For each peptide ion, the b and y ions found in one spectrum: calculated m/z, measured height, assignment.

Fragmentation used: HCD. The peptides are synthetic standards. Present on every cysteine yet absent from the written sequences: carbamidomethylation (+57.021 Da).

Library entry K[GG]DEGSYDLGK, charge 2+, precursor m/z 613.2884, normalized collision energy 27
<peaks>
147.113:150 y(1)
204.134:610 y(2)
317.218:680 y(3)
358.172:410 b(2)
432.245:200 y(4)
455.183:20 b(7)++
487.215:230 b(3)
544.236:70 b(4)
595.309:180 y(5)
631.268:100 b(5)
682.341:160 y(6)
739.362:630 y(7)
794.332:100 b(6)
868.405:1000 y(8)
909.358:430 b(7)
983.432:710 y(9)
1022.443:320 b(8)
1079.464:150 b(9)
</peaks>

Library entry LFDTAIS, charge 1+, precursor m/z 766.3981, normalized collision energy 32
<peaks>
219.134:190 y(2)
261.160:540 b(2)
376.187:870 b(3)
391.219:40 y(4)
477.234:370 b(4)
548.271:1000 b(5)
661.356:110 b(6)
</peaks>

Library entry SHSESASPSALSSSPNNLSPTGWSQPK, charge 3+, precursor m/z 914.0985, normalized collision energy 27
<peaks>
147.113:26 y(1)
225.098:154 b(2)
244.166:436 y(2)
312.130:26 b(3)
372.224:51 y(3)
441.173:51 b(4)
450.732:179 y(8)++
459.256:179 y(4)
471.202:103 b(10)++
494.248:77 y(9)++
527.744:205 b(11)++
571.260:179 b(12)++
599.242:154 b(6)
645.336:51 y(5)
658.292:26 b(14)++
686.274:410 b(7)
702.357:128 y(6)
713.360:590 y(13)++
756.876:128 y(14)++
763.840:26 b(16)++
800.392:26 y(15)++
803.405:103 y(7)
820.861:77 b(17)++
843.908:51 y(16)++
870.359:77 b(9)
877.403:308 b(18)++
900.457:1000 y(8)
920.919:77 b(19)++
941.396:359 b(10)
987.489:1000 y(9)
1028.011:26 y(20)++
1054.480:333 b(11)
1100.573:205 y(10)
1141.512:128 b(12)
1214.616:103 y(11)
1228.544:103 b(13)
1297.591:205 b(26)++
1315.576:256 b(14)
1328.659:51 y(12)
1425.712:359 y(13)
1512.744:51 y(14)
1599.776:51 y(15)
1686.808:26 y(16)
1753.799:26 b(18)
</peaks>

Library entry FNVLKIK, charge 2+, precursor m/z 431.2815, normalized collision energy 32
<peaks>
147.113:230 y(1)
260.197:380 y(2)
262.119:1000 b(2)
300.726:20 y(5)++
357.747:50 y(6)++
361.187:170 b(3)
388.292:320 y(3)
474.271:20 b(4)
501.376:550 y(4)
600.444:520 y(5)
714.487:380 y(6)
</peaks>

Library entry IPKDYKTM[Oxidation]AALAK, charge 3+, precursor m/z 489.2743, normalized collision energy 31
<peaks>
147.113:525 y(1)
211.144:75 b(2)
218.150:175 y(2)
331.234:75 y(3)
361.199:25 y(7)++
402.271:75 y(4)
425.247:75 y(8)++
454.266:75 b(4)
473.308:125 y(5)
506.778:275 y(9)++
532.776:50 b(9)++
564.292:525 y(10)++
568.294:200 b(10)++
620.344:100 y(6)
624.836:75 b(11)++
628.339:600 y(11)++
660.355:25 b(12)++
676.866:1000 y(12)++
721.391:150 y(7)
849.486:50 y(8)
1012.550:50 y(9)
1127.577:100 y(10)
1135.582:25 b(10)
</peaks>

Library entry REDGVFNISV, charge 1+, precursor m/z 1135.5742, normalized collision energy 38
<peaks>
286.151:170 b(2)
401.178:1000 b(3)
458.199:90 b(4)
704.336:80 b(6)
818.379:170 b(7)
1018.495:80 b(9)
</peaks>

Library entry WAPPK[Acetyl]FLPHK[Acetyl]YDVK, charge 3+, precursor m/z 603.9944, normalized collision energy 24
<peaks>
147.113:20 y(1)
246.181:190 y(2)
258.124:200 b(2)
464.748:10 y(7)++
524.271:10 y(4)
694.377:20 y(5)
728.403:100 y(11)++
776.930:1000 y(12)++
812.448:60 y(13)++
831.436:20 y(6)
928.489:30 y(7)
</peaks>

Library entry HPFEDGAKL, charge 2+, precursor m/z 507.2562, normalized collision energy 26
<peaks>
132.102:80 y(1)
235.119:590 b(2)
260.197:240 y(2)
331.234:20 y(3)
382.187:40 b(3)
388.255:220 y(4)
438.727:890 y(8)++
441.709:180 b(8)++
503.282:70 y(5)
511.230:40 b(4)
626.257:140 b(5)
632.325:90 y(6)
683.278:110 b(6)
754.315:980 b(7)
779.393:390 y(7)
876.446:1000 y(8)
882.410:80 b(8)
</peaks>

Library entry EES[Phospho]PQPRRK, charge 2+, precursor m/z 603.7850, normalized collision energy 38
<peaks>
147.113:80 y(1)
259.092:40 b(2)
278.688:60 y(4)++
303.214:60 y(2)
391.243:1000 y(6)++
530.732:90 b(8)++
556.368:170 y(4)
</peaks>

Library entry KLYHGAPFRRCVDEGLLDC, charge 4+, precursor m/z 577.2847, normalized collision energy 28
<peaks>
179.048:860 y(1)
242.186:30 b(2)
294.075:400 y(2)
405.250:30 b(3)
407.159:20 y(3)
534.277:30 b(13)+++
542.309:30 b(4)
577.291:140 b(14)+++
596.298:110 b(15)+++
633.993:550 b(16)+++
671.688:320 b(17)+++
710.030:1000 b(18)+++
800.912:50 b(13)++
893.944:50 b(15)++
950.486:180 b(16)++
</peaks>

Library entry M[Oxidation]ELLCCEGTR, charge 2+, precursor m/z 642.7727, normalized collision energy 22
<peaks>
175.119:70 y(1)
276.167:50 y(2)
277.085:550 b(2)
333.188:170 y(3)
390.169:910 b(3)
391.650:20 y(6)++
448.192:40 y(7)++
462.231:80 y(4)
503.253:350 b(4)
504.734:90 y(8)++
622.261:380 y(5)
663.284:100 b(5)
782.292:1000 y(6)
823.315:30 b(6)
895.376:910 y(7)
952.357:50 b(7)
1008.460:550 y(8)
1110.426:30 b(9)
1137.503:60 y(9)
</peaks>